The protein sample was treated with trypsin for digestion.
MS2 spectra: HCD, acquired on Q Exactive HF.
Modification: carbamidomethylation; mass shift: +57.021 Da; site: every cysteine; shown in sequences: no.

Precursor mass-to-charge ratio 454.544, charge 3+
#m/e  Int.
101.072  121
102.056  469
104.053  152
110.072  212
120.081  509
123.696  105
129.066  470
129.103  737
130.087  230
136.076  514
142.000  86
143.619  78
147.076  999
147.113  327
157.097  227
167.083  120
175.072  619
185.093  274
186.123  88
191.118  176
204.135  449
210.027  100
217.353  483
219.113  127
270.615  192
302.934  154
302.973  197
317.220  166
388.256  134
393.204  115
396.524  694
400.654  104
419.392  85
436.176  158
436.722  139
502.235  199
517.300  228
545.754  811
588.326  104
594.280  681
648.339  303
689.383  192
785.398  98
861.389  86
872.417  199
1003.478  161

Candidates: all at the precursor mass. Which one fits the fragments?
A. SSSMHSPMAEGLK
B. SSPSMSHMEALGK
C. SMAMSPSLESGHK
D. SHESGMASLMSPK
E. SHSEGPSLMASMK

SSPSMSHMEALGK, option B.

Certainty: high, 99%
Fragment annotation: 147.113 [y1], 204.135 [y2], 317.220 [y3], 388.256 [y4], 517.300 [y5], 648.339 [y6], 785.398 [y7], 393.204 [y7^2+], 872.417 [y8], 436.722 [y8^2+], 1003.478 [y9], 502.235 [y9^2+], 545.754 [y10^2+], 594.280 [y11^2+], 396.524 [y11^3+], 175.072 [b2], 129.103 [y1-H2O], 130.087 [y1-NH3], 186.123 [y2-H2O], 147.076 [a2], 157.097 [int. SP-CO], 167.083 [int. SP-H2O], 185.093 [int. SP], 102.056 [imm. E], 104.053 [imm. M], 110.072 [imm. H]